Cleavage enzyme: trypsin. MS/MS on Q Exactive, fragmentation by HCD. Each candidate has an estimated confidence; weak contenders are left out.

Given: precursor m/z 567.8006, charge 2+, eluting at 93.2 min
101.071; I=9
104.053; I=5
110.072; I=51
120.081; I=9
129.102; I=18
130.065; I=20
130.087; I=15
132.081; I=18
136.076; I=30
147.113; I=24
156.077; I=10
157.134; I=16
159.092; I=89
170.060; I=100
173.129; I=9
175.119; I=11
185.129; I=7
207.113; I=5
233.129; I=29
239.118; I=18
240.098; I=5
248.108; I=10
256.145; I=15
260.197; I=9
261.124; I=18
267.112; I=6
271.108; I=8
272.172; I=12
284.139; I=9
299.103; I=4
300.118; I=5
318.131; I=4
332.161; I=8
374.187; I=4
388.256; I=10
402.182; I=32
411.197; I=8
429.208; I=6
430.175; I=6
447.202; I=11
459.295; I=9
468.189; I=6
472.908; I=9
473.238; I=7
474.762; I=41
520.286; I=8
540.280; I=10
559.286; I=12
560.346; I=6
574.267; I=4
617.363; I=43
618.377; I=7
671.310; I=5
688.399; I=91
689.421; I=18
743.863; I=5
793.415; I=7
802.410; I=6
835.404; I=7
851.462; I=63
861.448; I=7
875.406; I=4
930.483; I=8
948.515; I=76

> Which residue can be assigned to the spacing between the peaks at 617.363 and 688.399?
gap=71.036; residue=alanine (A); residue mass=71.037

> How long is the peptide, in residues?
It contains 11 residues.

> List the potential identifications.
WPYAGTAGAIK
Confidence: firm

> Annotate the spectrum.
688.399 (y(8)+), 159.092 (imm W), 948.515 (y(10)+), 851.462 (y(9)+), 617.363 (y(7)+), 474.762 (y(10)++), 136.076 (imm Y), 233.129 (PY-CO internal), 147.113 (y(1)+), 261.124 (PY internal), 129.102 (y(1)-H2O+), 157.134 (AI-CO internal), 256.145 (a(2)+), 130.087 (y(1)-NH3+), 559.286 (precursor-NH3++), 447.202 (b(3)+), 388.256 (y(4)+), 284.139 (b(2)+), 459.295 (y(5)+), 260.197 (y(2)+), 332.161 (PYA internal), 185.129 (AI internal), 560.346 (y(6)+), 875.406 (b(9)+)